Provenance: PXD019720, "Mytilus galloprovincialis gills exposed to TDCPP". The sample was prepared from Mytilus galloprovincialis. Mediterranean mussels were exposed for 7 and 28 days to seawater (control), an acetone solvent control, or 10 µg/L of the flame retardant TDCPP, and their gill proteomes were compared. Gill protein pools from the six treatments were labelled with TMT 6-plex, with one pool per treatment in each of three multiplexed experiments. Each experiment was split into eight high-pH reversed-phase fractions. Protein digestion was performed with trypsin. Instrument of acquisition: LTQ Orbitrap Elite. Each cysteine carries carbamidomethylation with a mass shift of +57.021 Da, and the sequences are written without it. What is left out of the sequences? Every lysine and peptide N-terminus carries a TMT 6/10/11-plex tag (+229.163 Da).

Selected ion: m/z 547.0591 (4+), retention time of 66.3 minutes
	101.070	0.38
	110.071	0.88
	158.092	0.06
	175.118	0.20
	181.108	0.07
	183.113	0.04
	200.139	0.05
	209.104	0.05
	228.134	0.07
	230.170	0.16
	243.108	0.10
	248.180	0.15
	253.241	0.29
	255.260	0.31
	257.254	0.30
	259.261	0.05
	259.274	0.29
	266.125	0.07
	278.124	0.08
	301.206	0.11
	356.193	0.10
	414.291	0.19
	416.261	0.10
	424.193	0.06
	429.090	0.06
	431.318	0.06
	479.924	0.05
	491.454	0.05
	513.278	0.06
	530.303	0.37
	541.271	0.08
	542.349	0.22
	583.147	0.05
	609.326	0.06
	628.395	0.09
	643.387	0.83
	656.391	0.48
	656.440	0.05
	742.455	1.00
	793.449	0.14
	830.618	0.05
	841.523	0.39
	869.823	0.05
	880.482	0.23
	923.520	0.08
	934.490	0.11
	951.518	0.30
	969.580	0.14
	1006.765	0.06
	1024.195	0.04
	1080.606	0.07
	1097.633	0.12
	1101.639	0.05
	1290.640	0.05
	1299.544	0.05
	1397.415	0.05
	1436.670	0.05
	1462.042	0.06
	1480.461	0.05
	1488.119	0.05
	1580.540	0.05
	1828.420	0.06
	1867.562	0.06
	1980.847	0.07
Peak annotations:
175.118	y1+
416.261	y3+
530.303	y4+
643.387	y5+
742.455	y6+
841.523	y7+
969.580	y8+
1097.633	y9+
301.206	b1+
414.291	b2+
542.349	b3+
656.391	b4+
793.449	b5+
880.482	b6+
951.518	b7+
158.092	y1-NH3+
513.278	y4-NH3+
1080.606	y9-NH3+
934.490	b7-NH3+
628.395	a4+
923.520	a7+
181.108	int AH-CO
200.139	int QV-CO
209.104	int AH
228.134	int QV
243.108	int QN
266.125	int HQ
356.193	int LQN
424.193	int SAHQ
101.070	Q immonium
110.071	H immonium
230.170	intact tag
Possible peptides: {"ALQNHSAHQQVVLNQLR": "high"}
Monoisotopic mass: 2184.2079 Da | Mass error: -0.3 ppm | Cleavages seen: 15 of 16 | Order not fixed by the main ion series: Q15-L16